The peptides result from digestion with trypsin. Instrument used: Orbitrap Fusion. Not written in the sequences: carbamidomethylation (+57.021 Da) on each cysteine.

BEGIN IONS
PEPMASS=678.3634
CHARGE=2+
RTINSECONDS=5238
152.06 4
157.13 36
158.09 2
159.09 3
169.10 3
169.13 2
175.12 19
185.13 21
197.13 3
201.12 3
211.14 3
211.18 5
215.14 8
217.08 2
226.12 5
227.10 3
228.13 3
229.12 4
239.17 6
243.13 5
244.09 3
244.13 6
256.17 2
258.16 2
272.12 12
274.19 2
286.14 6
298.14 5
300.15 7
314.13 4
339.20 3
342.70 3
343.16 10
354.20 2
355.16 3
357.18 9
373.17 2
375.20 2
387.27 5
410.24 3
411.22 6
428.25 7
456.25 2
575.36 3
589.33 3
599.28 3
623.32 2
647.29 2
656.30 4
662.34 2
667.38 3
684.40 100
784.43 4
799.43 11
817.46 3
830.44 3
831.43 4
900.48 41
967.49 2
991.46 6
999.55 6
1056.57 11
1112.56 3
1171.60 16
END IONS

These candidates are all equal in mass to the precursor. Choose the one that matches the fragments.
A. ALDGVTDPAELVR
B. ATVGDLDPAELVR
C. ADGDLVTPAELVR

Option A: ALDGVTDPAELVR. Series b and y, matched ions: 14 for A, 6 for B and 6 for C.

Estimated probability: 99%
Interpreted peaks:
mz,ion
157.13,a(2)+
158.09,y(1)-NH3+
169.10,int PA
175.12,y(1)+
185.13,b(2)+
201.12,int VT
215.14,int EL-CO
217.08,int TD
229.12,int LD
243.13,int EL
272.12,int DGV
274.19,y(2)+
286.14,int LDG
298.14,int PAE
300.15,b(3)+
314.13,int TDP
342.70,y(6)++
357.18,b(4)+
373.17,int DGVT
387.27,y(3)+
411.22,int PAEL
428.25,a(5)+
456.25,b(5)+
667.38,y(6)-NH3+
684.40,y(6)+
799.43,y(7)+
900.48,y(8)+
999.55,y(9)+
1056.57,y(10)+
1171.60,y(11)+